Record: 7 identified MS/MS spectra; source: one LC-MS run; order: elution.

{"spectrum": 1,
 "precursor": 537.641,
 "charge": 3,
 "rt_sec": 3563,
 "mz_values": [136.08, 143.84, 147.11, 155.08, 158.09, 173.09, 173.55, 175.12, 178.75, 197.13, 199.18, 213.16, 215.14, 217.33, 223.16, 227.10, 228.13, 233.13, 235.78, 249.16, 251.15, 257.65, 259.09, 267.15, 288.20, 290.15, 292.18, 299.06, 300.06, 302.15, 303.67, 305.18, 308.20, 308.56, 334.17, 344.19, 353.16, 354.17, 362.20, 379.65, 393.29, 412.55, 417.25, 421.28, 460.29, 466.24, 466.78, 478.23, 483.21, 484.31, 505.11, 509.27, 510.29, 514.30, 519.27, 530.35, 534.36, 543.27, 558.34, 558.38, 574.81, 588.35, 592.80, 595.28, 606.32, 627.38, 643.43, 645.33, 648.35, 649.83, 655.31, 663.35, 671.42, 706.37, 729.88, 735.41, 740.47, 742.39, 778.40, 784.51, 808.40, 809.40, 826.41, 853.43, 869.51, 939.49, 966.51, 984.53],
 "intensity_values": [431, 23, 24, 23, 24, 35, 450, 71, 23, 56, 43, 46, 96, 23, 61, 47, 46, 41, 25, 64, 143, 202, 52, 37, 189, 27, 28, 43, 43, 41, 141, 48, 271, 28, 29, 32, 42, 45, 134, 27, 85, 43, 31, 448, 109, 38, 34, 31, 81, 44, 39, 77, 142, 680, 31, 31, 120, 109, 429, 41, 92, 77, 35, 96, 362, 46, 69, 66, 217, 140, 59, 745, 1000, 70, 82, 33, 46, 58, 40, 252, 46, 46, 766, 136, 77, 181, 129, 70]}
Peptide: HIPPLLIYGPFGTGK picked at isotope +1 (99%)
Modified residues: none
Molecular formula: C79H120N18O18
Bonds covered: 10 of 14
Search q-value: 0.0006
Residues whose order the peaks leave open: H1-I2, P3-L5, T13-G14
Assignments:
mz,ion
147.11,y1
305.18,y3
362.20,y4
509.27,y5
606.32,y6
303.67,y6^2+
663.35,y7
826.41,y8
939.49,y9
251.15,b2
558.34,b5
671.42,b6
784.51,b7
344.19,y4-H2O
173.09,y4-NH3^2+
645.33,y7-H2O
808.40,y8-H2O
223.16,a2
530.35,a5
643.43,a6
155.08,int GP
302.15,int GPF
308.20,int IPP
334.17,int IYG
421.28,int IPPL
534.36,int PPLLI
136.08,Y immonium
809.40,y8-H2O M+1

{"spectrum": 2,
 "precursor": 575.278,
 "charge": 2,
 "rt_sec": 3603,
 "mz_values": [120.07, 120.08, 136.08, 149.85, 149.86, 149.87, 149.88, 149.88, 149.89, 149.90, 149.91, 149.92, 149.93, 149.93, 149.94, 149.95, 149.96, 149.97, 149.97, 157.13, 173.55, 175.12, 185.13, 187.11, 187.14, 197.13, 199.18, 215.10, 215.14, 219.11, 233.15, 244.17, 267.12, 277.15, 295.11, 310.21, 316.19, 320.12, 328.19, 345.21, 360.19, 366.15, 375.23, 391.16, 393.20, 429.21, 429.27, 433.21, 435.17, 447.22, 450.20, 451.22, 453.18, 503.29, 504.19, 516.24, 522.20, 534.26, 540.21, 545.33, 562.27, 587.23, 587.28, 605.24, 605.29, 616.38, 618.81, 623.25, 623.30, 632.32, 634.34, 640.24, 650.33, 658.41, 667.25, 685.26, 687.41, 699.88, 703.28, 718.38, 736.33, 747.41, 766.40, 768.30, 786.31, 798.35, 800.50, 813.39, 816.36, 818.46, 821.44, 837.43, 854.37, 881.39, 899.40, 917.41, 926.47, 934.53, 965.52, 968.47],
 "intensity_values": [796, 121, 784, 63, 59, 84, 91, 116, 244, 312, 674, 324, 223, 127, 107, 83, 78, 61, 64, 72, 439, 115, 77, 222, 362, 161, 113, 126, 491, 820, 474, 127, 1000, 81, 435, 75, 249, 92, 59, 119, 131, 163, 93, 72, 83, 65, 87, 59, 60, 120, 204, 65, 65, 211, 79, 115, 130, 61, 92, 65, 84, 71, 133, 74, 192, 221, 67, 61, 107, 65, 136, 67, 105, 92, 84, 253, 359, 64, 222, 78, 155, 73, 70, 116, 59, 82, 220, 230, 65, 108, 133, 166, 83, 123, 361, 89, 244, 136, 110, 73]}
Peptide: YMASSYLTLT (99%)
Modified residues: none
Molecular formula: C52H80N10O17S
Bonds covered: 8 of 9
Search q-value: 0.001
Cleavage: one end was not made by the enzyme
Residues whose order the peaks leave open: Y1-M2
Assignments:
mz,ion
120.07,y1
233.15,y2
295.11,b2
366.15,b3
453.18,b4
540.21,b5
703.28,b6
816.36,b7
917.41,b8
215.14,y2-H2O
316.19,y3-H2O
429.27,y4-H2O
766.40,y7-H2O
837.43,y8-H2O
968.47,y9-H2O
435.17,b4-H2O
522.20,b5-H2O
685.26,b6-H2O
798.35,b7-H2O
899.40,b8-H2O
267.12,a2
451.22,int SSYL
136.08,Y immonium

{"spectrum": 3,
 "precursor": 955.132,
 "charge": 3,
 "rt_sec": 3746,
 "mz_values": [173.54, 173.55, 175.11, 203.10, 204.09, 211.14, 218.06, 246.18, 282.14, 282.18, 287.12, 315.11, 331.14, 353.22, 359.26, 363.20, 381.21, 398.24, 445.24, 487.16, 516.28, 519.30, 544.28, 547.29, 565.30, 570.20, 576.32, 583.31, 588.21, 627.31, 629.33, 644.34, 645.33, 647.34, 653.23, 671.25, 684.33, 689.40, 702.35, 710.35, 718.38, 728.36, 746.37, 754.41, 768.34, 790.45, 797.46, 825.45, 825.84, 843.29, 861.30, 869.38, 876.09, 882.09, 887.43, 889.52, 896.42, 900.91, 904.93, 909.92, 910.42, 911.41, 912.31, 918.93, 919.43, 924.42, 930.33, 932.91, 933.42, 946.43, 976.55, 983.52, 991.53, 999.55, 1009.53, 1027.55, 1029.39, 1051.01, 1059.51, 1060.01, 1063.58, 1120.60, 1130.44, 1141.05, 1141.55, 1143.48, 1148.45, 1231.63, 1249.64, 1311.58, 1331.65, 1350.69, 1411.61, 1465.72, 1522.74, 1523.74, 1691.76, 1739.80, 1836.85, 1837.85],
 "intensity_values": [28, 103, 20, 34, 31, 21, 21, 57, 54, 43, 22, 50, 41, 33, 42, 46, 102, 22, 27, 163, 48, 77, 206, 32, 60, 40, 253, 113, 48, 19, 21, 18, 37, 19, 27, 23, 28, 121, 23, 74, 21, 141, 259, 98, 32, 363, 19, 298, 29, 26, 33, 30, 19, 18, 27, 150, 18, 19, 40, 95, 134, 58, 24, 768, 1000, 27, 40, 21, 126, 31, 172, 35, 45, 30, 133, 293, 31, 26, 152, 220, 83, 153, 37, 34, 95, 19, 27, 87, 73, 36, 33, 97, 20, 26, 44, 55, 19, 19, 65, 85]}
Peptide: TTPPSVYPLAPGC(cam)GDTT(fo)GSSVTLGC(cam)LVK (90%)
Modified residues: carbamidomethylation on C13, formylation on T17 and carbamidomethylation on C25
Molecular formula: C123H199N31O43S2
Bonds covered: 19 of 27
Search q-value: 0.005
Residues whose order the peaks leave open: P3-V6, P8-A10, G12-C13, V27-K28
Assignments:
mz,ion
246.18,y2
359.26,y3
519.30,y4
576.32,y5
689.40,y6
790.45,y7
889.52,y8
976.55,y9
1063.58,y10
1120.60,y11
1249.64,y12
1350.69,y13
1465.72,y14
1522.74,y15
1739.80,y17
1836.85,y18
918.93,y18^2+
1059.51,y21^2+
1141.05,y22^2+
203.10,b2
583.31,b6
746.37,b7
1027.55,b10
1231.63,y12-H2O
909.92,y18-H2O^2+
910.42,y18-NH3^2+
282.14,b3-H2O
565.30,b6-H2O
728.36,b7-H2O
1009.53,b10-H2O
175.11,a2
718.38,a7
999.55,a10
211.14,int PL
218.06,int GC(cam)
282.18,int PLA
315.11,int PGC(cam)
331.14,int LGC(cam)
381.21,int PPSV
445.24,int YPLA
487.16,int PGC(cam)GD
544.28,int PPSVY
588.21,int PGC(cam)GDT
919.43,y18^2+ M+1
1060.01,y21^2+ M+1
1523.74,y15 M+1
1837.85,y18 M+1

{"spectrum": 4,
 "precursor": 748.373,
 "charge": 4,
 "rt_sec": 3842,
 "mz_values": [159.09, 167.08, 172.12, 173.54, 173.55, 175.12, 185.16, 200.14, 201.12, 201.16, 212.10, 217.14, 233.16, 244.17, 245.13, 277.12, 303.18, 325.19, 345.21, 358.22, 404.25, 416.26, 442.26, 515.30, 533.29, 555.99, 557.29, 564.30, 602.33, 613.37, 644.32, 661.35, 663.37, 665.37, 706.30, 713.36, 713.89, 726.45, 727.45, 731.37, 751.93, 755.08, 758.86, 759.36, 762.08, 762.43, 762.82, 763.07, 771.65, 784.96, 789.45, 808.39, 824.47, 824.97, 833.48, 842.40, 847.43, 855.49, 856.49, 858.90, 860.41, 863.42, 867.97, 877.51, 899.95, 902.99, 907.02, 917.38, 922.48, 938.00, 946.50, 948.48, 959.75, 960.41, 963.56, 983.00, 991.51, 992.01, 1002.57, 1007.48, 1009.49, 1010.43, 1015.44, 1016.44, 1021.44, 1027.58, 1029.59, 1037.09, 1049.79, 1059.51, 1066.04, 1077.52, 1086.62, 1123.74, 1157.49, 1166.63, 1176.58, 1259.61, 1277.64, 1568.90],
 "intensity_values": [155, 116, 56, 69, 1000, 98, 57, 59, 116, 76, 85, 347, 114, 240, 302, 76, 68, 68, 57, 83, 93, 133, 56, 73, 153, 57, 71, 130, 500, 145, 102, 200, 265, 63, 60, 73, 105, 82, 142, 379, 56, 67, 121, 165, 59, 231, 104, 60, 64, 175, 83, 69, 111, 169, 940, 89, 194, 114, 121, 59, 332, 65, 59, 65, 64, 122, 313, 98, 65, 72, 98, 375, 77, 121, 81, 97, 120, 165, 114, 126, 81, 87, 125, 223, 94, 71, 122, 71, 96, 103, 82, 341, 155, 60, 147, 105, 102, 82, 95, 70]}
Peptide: AKELDLAELGLHPLFSSC(cam)FEEGELQR picked at isotope +2 (90%)
Modified residues: carbamidomethylation on C18
Molecular formula: C132H206N34O43S
Bonds covered: 12 of 25
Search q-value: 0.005
Residues whose order the peaks leave open: A1-K2, E3-L4, L6-F15, S17-C18, G22-E23
Assignments:
mz,ion
175.12,y1
303.18,y2
416.26,y3
602.33,y5
731.37,y6
860.41,y7
1007.48,y8
200.14,b2
442.26,b4
557.29,b5
824.47,b15^2+
867.97,b16^2+
991.51,b18^2+
713.36,y6-H2O
842.40,y7-H2O
983.00,b18-NH3^2+
824.97,b15^2+ M+1
992.01,b18^2+ M+1

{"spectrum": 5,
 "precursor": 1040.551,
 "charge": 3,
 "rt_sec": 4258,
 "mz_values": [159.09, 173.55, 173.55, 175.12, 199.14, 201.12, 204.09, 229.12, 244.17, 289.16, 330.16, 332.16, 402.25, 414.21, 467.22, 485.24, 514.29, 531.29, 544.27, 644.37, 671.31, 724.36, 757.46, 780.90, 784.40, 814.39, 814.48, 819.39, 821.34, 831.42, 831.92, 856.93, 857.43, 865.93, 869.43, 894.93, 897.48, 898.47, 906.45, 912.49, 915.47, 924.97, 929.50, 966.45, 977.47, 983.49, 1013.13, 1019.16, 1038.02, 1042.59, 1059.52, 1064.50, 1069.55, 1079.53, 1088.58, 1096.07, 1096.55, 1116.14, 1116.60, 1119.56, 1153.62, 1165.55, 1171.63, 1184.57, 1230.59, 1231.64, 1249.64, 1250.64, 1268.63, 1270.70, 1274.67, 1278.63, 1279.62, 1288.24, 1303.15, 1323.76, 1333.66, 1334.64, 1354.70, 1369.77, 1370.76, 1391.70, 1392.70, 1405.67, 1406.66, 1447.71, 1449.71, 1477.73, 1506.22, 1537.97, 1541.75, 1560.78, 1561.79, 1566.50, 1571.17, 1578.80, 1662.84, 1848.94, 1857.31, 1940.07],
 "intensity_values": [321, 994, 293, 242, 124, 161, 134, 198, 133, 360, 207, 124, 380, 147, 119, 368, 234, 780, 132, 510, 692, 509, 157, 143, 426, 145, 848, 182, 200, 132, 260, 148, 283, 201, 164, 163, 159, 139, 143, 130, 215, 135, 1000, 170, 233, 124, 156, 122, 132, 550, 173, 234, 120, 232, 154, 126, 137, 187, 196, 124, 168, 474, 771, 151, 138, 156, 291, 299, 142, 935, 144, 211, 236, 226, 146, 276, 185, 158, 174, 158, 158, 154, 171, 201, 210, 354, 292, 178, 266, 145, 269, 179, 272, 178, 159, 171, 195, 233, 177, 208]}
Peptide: SLELAIGRFESEDLTSVVELDGLLEINR picked at isotope +2 (99%)
Modified residues: none
Molecular formula: C136H225N35O48
Bonds covered: 19 of 27
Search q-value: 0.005
Residues whose order the peaks leave open: S1-L2, L4-A5, I6-E10, S11-D13
Assignments:
mz,ion
175.12,y1
289.16,y2
402.25,y3
531.29,y4
644.37,y5
757.46,y6
814.48,y7
929.50,y8
1042.59,y9
1171.63,y10
1270.70,y11
1369.77,y12
201.12,b2
330.16,b3
514.29,b5
1116.60,b10
1447.71,b13
724.36,b13^2+
1560.78,b14
780.90,b14^2+
831.42,b15^2+
1153.62,y10-H2O
865.93,b16-H2O^2+
915.47,b17-H2O^2+
831.92,b15^2+ M+1
1370.76,y12 M+1
1561.79,b14 M+1

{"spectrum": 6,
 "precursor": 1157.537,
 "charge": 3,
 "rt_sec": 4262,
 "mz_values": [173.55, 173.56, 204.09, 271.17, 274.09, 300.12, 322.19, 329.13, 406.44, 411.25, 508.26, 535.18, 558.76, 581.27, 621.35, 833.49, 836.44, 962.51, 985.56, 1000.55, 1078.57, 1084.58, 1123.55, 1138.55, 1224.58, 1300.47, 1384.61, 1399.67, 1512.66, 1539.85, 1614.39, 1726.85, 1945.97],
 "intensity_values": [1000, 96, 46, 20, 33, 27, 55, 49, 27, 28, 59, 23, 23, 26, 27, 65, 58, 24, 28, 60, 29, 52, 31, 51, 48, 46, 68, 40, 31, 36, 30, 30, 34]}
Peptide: ESFFYTHLINFSETLQQC(cam)C(cam)DLSQLWFR picked at isotope +1 (90%)
Modified residues: carbamidomethylation on C18 and carbamidomethylation on C19
Molecular formula: C158H225N39O46S2
Bonds covered: 9 of 26
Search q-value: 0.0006
Residues whose order the peaks leave open: E1-I9, N10-F11, S12-Q16, C19-L21, S22-Q23, F26-R27
Assignments:
mz,ion
322.19,y2
508.26,y3
621.35,y4
836.44,y6
1224.58,y9
1384.61,y10
1512.66,y11
1138.55,b9
1399.67,b11

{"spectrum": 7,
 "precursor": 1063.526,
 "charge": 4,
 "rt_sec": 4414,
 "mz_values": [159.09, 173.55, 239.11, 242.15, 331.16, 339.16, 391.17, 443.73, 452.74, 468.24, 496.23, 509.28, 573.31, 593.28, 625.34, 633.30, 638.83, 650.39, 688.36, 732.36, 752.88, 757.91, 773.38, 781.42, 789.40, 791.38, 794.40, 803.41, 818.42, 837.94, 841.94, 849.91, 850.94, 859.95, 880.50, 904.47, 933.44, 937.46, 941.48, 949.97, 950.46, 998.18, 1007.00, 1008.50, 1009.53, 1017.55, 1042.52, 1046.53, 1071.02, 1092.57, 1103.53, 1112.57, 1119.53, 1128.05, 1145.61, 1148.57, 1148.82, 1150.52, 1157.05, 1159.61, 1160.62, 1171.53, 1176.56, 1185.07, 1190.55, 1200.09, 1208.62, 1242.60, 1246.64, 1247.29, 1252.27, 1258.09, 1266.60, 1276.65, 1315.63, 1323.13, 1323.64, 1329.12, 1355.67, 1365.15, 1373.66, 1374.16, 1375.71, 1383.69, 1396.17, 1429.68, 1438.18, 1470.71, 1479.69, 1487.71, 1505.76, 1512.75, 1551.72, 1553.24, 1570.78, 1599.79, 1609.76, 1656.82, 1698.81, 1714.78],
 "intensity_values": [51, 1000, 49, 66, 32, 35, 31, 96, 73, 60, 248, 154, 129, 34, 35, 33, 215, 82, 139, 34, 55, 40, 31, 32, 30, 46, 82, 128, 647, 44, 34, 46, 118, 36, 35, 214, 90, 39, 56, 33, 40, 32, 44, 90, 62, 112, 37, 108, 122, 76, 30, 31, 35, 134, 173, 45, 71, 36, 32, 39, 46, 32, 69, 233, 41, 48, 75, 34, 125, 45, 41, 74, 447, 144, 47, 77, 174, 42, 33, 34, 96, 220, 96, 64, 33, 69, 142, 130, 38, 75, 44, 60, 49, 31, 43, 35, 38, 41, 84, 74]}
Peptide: HTAWPPTLLQMVETLYNNGANSIWEHSLLDPASIMSGR picked at isotope +1 (99%)
Modified residues: none
Molecular formula: C189H289N51O57S2
Bonds covered: 26 of 37
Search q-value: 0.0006
Residues whose order the peaks leave open: H1-T2, A3-W4, P6-T7, S22-I23, P31-R38
Assignments:
mz,ion
818.42,y8
933.44,y9
1046.53,y10
1159.61,y11
1246.64,y12
1383.69,y13
1512.75,y14
1698.81,y15
849.91,y15^2+
949.97,y17^2+
1007.00,y18^2+
1042.52,y19^2+
1071.02,y20^2+
1128.05,y21^2+
1185.07,y22^2+
1266.60,y23^2+
1323.13,y24^2+
1373.66,y25^2+
1438.18,y26^2+
1487.71,y27^2+
1553.24,y28^2+
1252.27,y34^3+
239.11,b2
496.23,b4
593.28,b5
791.38,b7
904.47,b8
452.74,b8^2+
1017.55,b9
509.28,b9^2+
1145.61,b10
573.31,b10^2+
1276.65,b11
638.83,b11^2+
1375.71,b12
688.36,b12^2+
752.88,b13^2+
803.41,b14^2+
859.95,b15^2+
941.48,b16^2+
1176.56,b21^2+
633.30,y6-NH3
1258.09,y23-NH3^2+
1365.15,y25-NH3^2+
1429.68,y26-NH3^2+
773.38,b7-H2O
443.73,b8-H2O^2+
794.40,b14-H2O^2+
850.94,b15-H2O^2+
468.24,a4
242.15,int LQ
650.39,int PPTLLQ
159.09,W immonium
1160.62,y11 M+1
1323.64,y24^2+ M+1
1374.16,y25^2+ M+1

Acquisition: The sample analysed here came from Mus musculus. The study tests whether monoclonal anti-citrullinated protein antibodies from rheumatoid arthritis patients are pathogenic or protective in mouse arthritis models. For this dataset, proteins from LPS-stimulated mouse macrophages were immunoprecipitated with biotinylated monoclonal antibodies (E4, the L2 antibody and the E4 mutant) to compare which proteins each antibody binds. Recorded for this sample: material: macrophage protein extract; treatment: LPS stimulation overnight; dose: 500 ng/ml LPS; extract: immunoprecipitation with biotinylated monoclonal antibody. Enzyme used for proteolysis: trypsin. Data were collected with HCD fragmentation on Orbitrap Fusion Lumos.